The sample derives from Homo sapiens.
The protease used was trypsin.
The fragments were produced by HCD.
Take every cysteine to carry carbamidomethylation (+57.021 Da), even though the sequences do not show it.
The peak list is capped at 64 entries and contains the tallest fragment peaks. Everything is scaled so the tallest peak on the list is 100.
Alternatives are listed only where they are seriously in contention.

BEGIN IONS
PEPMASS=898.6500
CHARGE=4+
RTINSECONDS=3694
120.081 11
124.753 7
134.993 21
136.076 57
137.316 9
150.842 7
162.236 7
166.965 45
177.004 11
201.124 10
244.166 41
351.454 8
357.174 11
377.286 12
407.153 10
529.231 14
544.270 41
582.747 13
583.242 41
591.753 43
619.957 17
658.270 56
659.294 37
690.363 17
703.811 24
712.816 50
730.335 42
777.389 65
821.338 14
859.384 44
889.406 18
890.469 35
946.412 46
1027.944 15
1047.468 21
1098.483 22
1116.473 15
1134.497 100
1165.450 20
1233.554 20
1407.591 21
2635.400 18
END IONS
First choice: QEVESHEEVDLELPSTEN(deam)EYVSTSEADGGGEPK 0.70 / QEVESHEEVDLELPSTENEYVSTSEADGGGEPK via the M+1 peak 0.15
The extra dalton could be deamidation or an isotope peak.
Protein: WW domain-binding protein 4 (WBP4, O75554); Position in protein: 302-334
Labelled peaks under the best match:
- y2, 244.17
- y6, 544.27
- y7, 659.29
- y8, 730.34
- y9, 859.38
- y10, 946.41
- y11, 1047.47
- y12, 1134.50
- y13, 1233.55
- y20(2+), 1027.94
- b3, 357.17
- b10(2+), 591.75
- b12(2+), 712.82
- b19(2+), 1098.48
- y12-18, 1116.47
- b7-18, 821.34
- b10-17, 1165.45
- b10-18(2+), 582.75
- b10-17(2+), 583.24
- b12-17, 1407.59
- b12-18(2+), 703.81
- immonium Y, 136.08